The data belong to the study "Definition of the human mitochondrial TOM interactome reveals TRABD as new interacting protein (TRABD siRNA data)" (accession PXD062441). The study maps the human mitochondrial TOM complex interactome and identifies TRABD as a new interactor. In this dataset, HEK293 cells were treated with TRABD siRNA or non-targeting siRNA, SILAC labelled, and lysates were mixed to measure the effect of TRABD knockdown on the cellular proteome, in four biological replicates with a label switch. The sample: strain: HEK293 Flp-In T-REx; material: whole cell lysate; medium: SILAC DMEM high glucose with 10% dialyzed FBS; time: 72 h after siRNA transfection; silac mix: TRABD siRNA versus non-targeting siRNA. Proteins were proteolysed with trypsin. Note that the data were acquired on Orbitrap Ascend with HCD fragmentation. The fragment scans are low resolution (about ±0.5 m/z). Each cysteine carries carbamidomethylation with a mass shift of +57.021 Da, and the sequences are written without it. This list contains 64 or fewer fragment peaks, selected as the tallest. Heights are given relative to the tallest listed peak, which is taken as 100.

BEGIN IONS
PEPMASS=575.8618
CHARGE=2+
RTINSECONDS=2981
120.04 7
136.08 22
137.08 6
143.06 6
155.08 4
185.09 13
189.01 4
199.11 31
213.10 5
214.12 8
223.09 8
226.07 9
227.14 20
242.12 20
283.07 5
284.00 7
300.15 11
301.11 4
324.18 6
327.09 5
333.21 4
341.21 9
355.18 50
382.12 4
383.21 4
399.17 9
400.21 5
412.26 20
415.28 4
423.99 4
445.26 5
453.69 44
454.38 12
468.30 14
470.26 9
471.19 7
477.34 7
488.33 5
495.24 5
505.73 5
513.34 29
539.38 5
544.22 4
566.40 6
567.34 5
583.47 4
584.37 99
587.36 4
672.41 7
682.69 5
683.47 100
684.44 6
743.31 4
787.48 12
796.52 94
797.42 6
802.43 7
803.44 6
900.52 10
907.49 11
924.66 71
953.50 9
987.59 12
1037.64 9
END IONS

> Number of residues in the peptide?
A total of 11 residues.

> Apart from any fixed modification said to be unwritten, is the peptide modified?
Yes, report a heavy SILAC label on R11.

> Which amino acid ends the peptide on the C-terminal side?
Arginine, R.

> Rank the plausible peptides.
ILQLVATGAVR(+10.01)
Confidence: 99%

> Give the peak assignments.
185.09 y1, 412.26 y4, 513.34 y5, 584.37 y6, 683.47 y7, 796.52 y8, 924.66 y9, 1037.64 y10, 227.14 b2, 468.30 b4, 495.24 y5-H2O, 566.40 y6-H2O, 907.49 y9-NH3, 199.11 a2, 539.38 a5, 355.18 y3 or b3, 684.44 y7 13C, 797.42 y8 13C

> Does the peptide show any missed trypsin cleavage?
Missed sites: 0.

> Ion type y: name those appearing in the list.
y1, y4, y5, y6, y7, y8, y9 and y10.